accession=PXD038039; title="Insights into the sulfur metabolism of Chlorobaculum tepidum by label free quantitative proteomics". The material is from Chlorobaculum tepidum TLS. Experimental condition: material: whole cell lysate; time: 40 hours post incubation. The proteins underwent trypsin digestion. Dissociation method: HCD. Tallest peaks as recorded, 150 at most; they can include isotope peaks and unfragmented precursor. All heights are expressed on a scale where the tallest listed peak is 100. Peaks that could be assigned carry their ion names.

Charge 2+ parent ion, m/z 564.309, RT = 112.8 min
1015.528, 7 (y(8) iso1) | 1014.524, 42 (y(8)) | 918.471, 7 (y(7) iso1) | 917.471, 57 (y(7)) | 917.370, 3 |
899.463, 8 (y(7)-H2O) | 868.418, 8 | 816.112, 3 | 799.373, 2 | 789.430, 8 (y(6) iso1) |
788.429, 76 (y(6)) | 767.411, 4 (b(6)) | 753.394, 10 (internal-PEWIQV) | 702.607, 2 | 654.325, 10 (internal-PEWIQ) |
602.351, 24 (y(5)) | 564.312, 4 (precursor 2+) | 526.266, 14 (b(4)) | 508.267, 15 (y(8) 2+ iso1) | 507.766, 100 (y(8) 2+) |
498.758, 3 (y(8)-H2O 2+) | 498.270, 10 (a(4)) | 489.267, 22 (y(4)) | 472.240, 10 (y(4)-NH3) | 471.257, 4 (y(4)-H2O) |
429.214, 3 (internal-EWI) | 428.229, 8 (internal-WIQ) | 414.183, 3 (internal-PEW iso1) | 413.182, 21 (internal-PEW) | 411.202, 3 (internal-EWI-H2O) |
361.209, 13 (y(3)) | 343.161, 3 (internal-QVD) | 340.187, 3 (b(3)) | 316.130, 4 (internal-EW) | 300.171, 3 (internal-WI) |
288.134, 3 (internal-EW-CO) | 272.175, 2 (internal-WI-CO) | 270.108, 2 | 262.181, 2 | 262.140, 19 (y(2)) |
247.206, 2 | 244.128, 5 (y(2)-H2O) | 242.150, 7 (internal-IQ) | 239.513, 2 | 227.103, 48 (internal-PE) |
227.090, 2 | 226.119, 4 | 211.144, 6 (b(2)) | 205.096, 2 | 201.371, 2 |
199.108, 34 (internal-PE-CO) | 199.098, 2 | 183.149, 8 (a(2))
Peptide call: IPEWIQVDK
How sure: firm
Modifications: none
Formula: C53H82N12O15
Monoisotopic mass: 1126.6023 Da
Backbone bonds with an ion: 7 of 8
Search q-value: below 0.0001
Protein's organism: Chlorobaculum tepidum
Observed mass: 1126.603 Da
Order not shown by the fragments: D8-K9